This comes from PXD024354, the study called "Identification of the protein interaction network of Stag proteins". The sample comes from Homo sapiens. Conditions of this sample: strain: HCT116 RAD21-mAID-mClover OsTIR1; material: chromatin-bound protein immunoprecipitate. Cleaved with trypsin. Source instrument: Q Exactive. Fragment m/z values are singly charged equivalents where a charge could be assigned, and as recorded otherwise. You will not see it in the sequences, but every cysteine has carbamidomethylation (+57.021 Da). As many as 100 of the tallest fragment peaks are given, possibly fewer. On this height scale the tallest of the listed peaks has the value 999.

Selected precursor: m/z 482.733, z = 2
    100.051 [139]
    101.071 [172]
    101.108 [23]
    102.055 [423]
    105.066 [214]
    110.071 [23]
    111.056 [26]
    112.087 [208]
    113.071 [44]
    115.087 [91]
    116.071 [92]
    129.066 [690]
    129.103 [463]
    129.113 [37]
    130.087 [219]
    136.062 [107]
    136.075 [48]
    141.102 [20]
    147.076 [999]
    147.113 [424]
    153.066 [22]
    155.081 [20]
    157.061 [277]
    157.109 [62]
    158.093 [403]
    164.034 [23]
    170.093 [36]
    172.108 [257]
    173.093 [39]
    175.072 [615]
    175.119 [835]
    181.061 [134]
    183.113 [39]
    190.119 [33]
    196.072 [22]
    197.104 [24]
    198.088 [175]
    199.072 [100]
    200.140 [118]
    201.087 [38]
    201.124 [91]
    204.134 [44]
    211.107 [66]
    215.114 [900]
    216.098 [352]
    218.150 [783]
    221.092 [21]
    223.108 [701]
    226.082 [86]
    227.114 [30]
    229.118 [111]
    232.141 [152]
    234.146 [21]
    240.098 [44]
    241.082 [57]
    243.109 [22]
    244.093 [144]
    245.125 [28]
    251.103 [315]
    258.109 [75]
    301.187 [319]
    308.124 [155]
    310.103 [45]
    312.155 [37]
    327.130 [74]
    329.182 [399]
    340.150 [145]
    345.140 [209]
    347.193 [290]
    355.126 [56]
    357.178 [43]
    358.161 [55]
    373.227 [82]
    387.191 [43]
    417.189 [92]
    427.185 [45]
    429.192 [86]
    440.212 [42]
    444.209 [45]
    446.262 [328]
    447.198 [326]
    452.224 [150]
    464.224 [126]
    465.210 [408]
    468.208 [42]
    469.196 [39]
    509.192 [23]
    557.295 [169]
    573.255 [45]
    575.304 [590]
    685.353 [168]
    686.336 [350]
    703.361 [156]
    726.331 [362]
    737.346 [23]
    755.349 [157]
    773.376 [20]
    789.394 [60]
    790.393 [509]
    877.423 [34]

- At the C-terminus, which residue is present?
  K, that is, lysine.

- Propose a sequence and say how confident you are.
  #1 SSSQEVEAK (confidence 99%)

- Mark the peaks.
  101.071 (Imm-Q), 101.108 (Imm-K), 102.055 (Imm-E), 129.103 (y1-H2O), 130.087 (y1-NH3), 147.076 (a2), 147.113 (y1), 157.061 (b2-H2O), 175.072 (b2), 200.140 (y2-H2O), 201.124 (y2-NH3), 218.150 (y2), 244.093 (b3-H2O), 327.130 (internal-SQE-H2O), 329.182 (y3-H2O), 340.150 (internal-EVE-H2O), 345.140 (internal-SQE), 347.193 (y3), 357.178 (internal-QEV), 358.161 (internal-EVE), 387.191 (y7-NH3++), 444.209 (internal-SQEV), 446.262 (y4), 557.295 (y5-H2O), 575.304 (y5), 685.353 (y6-H2O), 686.336 (y6-NH3), 703.361 (y6), 773.376 (y7-NH3), 790.393 (y7), 877.423 (y8)

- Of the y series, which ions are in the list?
  y1, y2, y3, y4, y5, y6, y7 and y8.

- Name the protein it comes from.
  WD repeat-containing protein 75 (WDR75, Q8IWA0), residues 137 to 145.

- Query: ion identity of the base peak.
  m/z 147.076, ion a2, the first 2 residues (SS), charge 1+, minus CO.